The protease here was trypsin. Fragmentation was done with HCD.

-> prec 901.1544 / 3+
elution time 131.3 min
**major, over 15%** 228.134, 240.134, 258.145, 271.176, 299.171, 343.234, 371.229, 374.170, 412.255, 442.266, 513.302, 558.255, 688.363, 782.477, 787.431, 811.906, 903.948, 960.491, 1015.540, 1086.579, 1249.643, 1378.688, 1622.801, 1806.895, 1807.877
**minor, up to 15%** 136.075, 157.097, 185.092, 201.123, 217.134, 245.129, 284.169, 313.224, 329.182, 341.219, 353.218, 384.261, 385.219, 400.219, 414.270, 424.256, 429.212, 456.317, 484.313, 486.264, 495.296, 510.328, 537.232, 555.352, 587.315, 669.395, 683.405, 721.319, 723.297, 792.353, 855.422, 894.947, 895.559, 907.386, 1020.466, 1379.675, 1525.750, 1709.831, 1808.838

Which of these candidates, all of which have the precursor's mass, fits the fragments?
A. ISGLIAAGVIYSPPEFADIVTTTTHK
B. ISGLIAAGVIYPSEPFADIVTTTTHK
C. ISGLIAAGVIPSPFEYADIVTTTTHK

C (ISGLIAAGVIPSPFEYADIVTTTTHK).

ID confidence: very high
What each peak is: 284.169 y2 | 385.219 y3 | 486.264 y4 | 587.315 y5 | 688.363 y6 | 787.431 y7 | 1015.540 y9 | 1086.579 y10 | 1249.643 y11 | 1378.688 y12 | 1525.750 y13 | 1622.801 y14 | 811.906 y14²⁺ | 1709.831 y15 | 855.422 y15²⁺ | 1806.895 y16 | 903.948 y16²⁺ | 960.491 y17²⁺ | 201.123 b2 | 258.145 b3 | 371.229 b4 | 484.313 b5 | 555.352 b6 | 683.405 b8 | 782.477 b9 | 895.559 b10 | 894.947 y16-H2O²⁺ | 240.134 b3-H2O | 353.218 b4-H2O | 343.234 a4 | 456.317 a5 | 157.097 int(GV) | 185.092 int(PS) | 217.134 int(PF-CO) | 228.134 int(AGV) | 245.129 int(PF) | 299.171 int(AAGV) | 341.219 int(AGVI) | 374.170 int(PFE) | 429.212 int(PSPF) | 537.232 int(PFEY) | 558.255 int(PSPFE) | 721.319 int(PSPFEY) | 723.297 int(PFEYAD) | 136.075 immonium Y